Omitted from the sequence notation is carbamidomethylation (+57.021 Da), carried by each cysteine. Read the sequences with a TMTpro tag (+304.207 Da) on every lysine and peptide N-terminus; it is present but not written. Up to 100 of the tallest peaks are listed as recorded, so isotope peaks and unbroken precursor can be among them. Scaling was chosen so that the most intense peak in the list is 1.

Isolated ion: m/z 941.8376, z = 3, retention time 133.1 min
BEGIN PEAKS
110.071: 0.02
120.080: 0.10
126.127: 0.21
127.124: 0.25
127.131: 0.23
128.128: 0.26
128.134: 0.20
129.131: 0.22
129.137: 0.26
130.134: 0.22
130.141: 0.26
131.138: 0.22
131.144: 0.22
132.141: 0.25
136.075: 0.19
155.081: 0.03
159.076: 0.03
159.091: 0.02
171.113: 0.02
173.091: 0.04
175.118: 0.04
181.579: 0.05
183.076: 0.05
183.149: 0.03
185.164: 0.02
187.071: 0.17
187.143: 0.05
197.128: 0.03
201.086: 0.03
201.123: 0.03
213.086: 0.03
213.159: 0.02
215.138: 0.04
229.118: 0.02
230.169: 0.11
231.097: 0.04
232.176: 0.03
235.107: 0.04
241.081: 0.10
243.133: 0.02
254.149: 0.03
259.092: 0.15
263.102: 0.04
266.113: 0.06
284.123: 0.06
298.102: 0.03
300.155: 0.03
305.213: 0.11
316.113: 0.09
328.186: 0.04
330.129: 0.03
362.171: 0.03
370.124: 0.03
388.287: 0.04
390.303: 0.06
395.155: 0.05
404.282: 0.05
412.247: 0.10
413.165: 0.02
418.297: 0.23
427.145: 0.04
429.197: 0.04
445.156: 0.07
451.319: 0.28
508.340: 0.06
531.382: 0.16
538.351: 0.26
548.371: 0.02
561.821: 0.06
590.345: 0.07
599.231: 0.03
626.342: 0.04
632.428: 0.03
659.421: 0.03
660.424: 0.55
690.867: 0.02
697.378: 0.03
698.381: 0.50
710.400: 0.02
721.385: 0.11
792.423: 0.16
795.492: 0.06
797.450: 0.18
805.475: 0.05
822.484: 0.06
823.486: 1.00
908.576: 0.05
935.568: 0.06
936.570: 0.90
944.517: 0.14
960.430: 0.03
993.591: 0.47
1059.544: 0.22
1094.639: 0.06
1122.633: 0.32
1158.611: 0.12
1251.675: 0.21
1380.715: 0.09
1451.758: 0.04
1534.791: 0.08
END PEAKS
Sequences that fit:
#1 IIEYIGEEEATLVDFVCSK	0.99
Elemental formula: C115[13C]14H205N23[15N]4O40S; Precursor mass error: +0.0 ppm; Matched intensity: 86%; Cleavages seen: 17 of 18; From protein: RNA-binding protein 25 (Rbm25, B2RY56); Location: 774-792; Protein's organism: Mus musculus
Assignments: 451.32: y1; 538.35: y2; 698.38: y3; 797.45: y4; 944.52: y5; 1059.54: y6; 1158.61: y7; 418.30: b1; 531.38: b2; 660.42: b3; 823.49: b4; 936.57: b5; 993.59: b6; 1122.63: b7; 1251.68: b8; 1380.72: b9; 1451.76: b10; 805.48: b4-H2O; 1534.79: b11-H2O; 390.30: a1; 632.43: a3; 795.49: a4; 908.58: a5; 1094.64: a7; 155.08: internal AT-H2O; 159.08: internal GE-CO; 171.11: internal IG; 173.09: internal AT; 183.08: internal EA-H2O; 185.16: internal LV-CO; 187.07: internal GE; 187.14: internal TL-CO; 197.13: internal TL-H2O; 201.09: internal EA; 213.16: internal LV; 215.14: internal TL; 231.10: internal EE-CO; 235.11: internal DF-CO; 241.08: internal EE-H2O; 243.13: internal IE; 259.09: internal EE; 263.10: internal DF; 298.10: internal GEE-H2O; 300.16: internal IGE; 316.11: internal GEE; 328.19: internal LVD; 330.13: internal EEA; 362.17: internal VDF; 429.20: internal IGEE; 445.16: internal GEEE; 120.08: imm F; 136.08: imm Y; 305.21: intact tag; 126.13: reporter ion; 127.12: reporter ion; 127.13: reporter ion; 128.13: reporter ion; 128.13: reporter ion; 129.13: reporter ion; 129.14: reporter ion; 130.13: reporter ion; 130.14: reporter ion; 131.14: reporter ion; 131.14: reporter ion; 132.14: reporter ion

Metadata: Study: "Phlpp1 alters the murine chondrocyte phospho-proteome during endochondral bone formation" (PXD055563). Taxonomy: Mus musculus. Conditions of this sample: material: chondrocytes; extract: total protein (unenriched); fraction: 02. Protease: trypsin. Spectra from Orbitrap Fusion Lumos.